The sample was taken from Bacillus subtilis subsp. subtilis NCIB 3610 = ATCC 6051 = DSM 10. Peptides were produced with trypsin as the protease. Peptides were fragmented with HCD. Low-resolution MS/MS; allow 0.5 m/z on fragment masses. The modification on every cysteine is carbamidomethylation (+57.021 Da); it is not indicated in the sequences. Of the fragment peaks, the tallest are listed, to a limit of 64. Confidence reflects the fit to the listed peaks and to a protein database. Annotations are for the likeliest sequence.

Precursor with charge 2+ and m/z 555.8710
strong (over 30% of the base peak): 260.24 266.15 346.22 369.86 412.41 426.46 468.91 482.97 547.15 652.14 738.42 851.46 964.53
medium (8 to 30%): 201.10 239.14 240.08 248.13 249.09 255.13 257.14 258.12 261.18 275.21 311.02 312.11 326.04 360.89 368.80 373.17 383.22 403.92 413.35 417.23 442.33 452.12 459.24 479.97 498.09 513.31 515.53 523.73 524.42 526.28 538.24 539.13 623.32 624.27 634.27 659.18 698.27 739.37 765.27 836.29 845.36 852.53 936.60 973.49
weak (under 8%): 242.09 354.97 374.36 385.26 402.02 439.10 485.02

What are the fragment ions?
260.24 y2 +IK; 373.17 y3 +I; 698.27 y6 +PLD; 623.32 b5; 738.42 b6 +D; 369.86 b6^2+; 851.46 b7 +I; 426.46 b7^2+; 964.53 b8 +I; 482.97 b8^2+; 242.09 y2-18; 257.14 a2; 385.26 a3; 936.60 y8-18 or a8; 547.15 precursor-18^2+; 374.36 y3 iso1; 739.37 b6 iso1; 852.53 b7 iso1

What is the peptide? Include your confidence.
{"RKKPLDIIK": "fairly confident, 95%"}

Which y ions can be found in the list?
y2, y3 and y6.

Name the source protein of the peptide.
Carboxypeptidase 1 (ypwA, P50848), residues 467 to 475.